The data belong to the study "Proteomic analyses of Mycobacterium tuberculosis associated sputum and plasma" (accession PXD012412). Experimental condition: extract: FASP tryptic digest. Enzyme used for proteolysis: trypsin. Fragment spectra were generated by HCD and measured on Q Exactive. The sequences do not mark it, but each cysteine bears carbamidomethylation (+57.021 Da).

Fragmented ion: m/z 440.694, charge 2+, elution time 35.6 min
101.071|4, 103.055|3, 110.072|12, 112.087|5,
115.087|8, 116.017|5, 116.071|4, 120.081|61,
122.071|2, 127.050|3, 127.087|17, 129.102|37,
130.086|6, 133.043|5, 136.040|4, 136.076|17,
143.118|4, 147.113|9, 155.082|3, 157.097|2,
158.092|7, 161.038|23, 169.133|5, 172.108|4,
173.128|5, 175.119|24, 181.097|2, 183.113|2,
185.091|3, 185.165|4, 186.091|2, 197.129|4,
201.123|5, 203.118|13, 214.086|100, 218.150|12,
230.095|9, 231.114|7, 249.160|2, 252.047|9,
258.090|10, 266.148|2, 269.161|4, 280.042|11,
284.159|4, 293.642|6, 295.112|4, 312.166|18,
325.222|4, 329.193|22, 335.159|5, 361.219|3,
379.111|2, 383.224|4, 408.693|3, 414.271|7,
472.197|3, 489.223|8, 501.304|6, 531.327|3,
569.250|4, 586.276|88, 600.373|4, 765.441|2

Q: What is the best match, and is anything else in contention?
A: FM[Oxidation]PCPGR
Reliability: 0.95

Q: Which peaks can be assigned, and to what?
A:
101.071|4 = none, 103.055|3 = none, 110.072|12 = none, 112.087|5 = immonium R-17,
115.087|8 = none, 116.017|5 = none, 116.071|4 = none, 120.081|61 = immonium F,
122.071|2 = none, 127.050|3 = none, 127.087|17 = none, 129.102|37 = none,
130.086|6 = none, 133.043|5 = immonium C(cam), 136.040|4 = none, 136.076|17 = none,
143.118|4 = none, 147.113|9 = none, 155.082|3 = none, 157.097|2 = none,
158.092|7 = y1-17, 161.038|23 = none, 169.133|5 = none, 172.108|4 = none,
173.128|5 = none, 175.119|24 = y1, 181.097|2 = none, 183.113|2 = none,
185.091|3 = none, 185.165|4 = none, 186.091|2 = none, 197.129|4 = none,
201.123|5 = none, 203.118|13 = none, 214.086|100 = none, 218.150|12 = none,
230.095|9 = none, 231.114|7 = b2-64, 249.160|2 = none, 252.047|9 = none,
258.090|10 = none, 266.148|2 = none, 269.161|4 = none, 280.042|11 = none,
284.159|4 = none, 293.642|6 = y5^2, 295.112|4 = b2, 312.166|18 = y3-17,
325.222|4 = none, 329.193|22 = y3, 335.159|5 = none, 361.219|3 = none,
379.111|2 = none, 383.224|4 = none, 408.693|3 = prec-64^2, 414.271|7 = none,
472.197|3 = y4-17, 489.223|8 = y4, 501.304|6 = none, 531.327|3 = none,
569.250|4 = y5-17, 586.276|88 = y5, 600.373|4 = none, 765.441|2 = none

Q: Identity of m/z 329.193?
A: Ion y3 is the peak at m/z 329.193: the last 3 residues (PGR), charge 1+.